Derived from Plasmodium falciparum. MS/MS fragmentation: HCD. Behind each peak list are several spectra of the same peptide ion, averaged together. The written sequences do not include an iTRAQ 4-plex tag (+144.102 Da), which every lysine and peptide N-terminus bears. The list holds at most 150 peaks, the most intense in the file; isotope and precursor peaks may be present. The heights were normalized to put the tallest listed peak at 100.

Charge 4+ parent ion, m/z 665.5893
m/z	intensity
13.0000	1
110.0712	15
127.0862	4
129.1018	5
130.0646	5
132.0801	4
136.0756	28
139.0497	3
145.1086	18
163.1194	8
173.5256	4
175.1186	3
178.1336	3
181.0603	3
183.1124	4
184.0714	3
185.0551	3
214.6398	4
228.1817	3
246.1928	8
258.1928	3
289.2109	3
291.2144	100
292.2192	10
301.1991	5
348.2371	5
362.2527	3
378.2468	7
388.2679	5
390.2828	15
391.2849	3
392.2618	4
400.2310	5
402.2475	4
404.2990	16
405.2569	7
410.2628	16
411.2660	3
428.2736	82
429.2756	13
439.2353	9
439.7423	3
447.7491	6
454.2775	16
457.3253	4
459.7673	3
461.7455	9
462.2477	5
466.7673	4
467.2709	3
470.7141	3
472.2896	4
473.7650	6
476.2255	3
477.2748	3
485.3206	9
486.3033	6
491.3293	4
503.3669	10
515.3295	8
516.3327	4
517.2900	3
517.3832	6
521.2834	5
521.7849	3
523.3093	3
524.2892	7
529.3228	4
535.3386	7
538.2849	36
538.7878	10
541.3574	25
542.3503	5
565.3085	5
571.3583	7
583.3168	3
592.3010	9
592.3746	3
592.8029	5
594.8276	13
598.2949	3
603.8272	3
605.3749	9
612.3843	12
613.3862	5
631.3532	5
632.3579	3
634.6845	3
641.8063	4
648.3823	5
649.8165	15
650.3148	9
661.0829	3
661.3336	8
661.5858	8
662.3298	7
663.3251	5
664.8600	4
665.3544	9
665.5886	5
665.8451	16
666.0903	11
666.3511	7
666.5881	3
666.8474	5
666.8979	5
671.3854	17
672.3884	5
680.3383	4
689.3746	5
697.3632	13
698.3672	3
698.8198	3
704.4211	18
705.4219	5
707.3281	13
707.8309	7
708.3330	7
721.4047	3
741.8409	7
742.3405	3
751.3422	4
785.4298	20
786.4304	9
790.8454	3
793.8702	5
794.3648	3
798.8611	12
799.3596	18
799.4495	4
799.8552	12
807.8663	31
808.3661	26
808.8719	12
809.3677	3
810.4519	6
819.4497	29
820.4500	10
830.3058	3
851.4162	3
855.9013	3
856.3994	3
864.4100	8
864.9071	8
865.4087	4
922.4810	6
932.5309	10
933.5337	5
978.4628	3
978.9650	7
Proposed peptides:
1. INLGENHFNDDSNIIDYIHK (confidence 99%)
Formula: C112[13C]6H179N31[15N]2O37; Theoretical neutral mass: 2658.3282 Da
Ions assigned: 110.0712 imm. H | 136.0756 imm. Y | 145.1086 cleaved tag | 214.6398 y2^2 | 258.1928 b1 | 291.2144 y1 | 292.2192 y1 iso1 | 410.2628 y2-H2O | 411.2660 y2-H2O iso1 | 428.2736 y2 | 429.2756 y2 iso1 | 457.3253 a3 | 461.7455 b7^2 | 462.2477 b7^2 iso1 | 466.7673 y6^2 | 467.2709 y6^2 iso1 | 485.3206 b3 | 523.3093 y7^2 | 541.3574 y3 | 592.3010 b9^2 | 592.8029 b9^2 iso1 | 649.8165 b10^2 | 650.3148 b10^2 iso1 | 661.0829 p-H2O^4 | 661.3336 p-NH3^4 | 661.5858 p-NH3^4 iso1 | 665.5886 p^4 | 671.3854 b5 | 672.3884 b5 iso1 | 698.8198 b11-NH3^2 | 704.4211 y4 | 705.4219 y4 iso1 | 707.3281 b11^2 | 707.8309 b11^2 iso1 | 708.3330 b11^2 iso2 | 741.8409 b12-H2O^2 | 742.3405 b12-H2O^2 iso1 | 785.4298 b6 | 786.4304 b6 iso1 | 798.8611 b13-H2O^2 | 799.3596 b13-NH3^2 | 799.8552 b13-NH3^2 iso1 | 807.8663 b13^2 | 808.3661 b13^2 iso1 | 808.8719 b13^2 iso2 | 809.3677 b13^2 iso3 | 819.4497 y5 | 820.4500 y5 iso1 | 855.9013 b14-NH3^2 | 856.3994 b14-NH3^2 iso1 | 864.4100 b14^2 | 864.9071 b14^2 iso1 | 865.4087 b14^2 iso2 | 922.4810 b7 | 932.5309 y6 | 933.5337 y6 iso1 | 978.4628 b16^2 | 978.9650 b16^2 iso1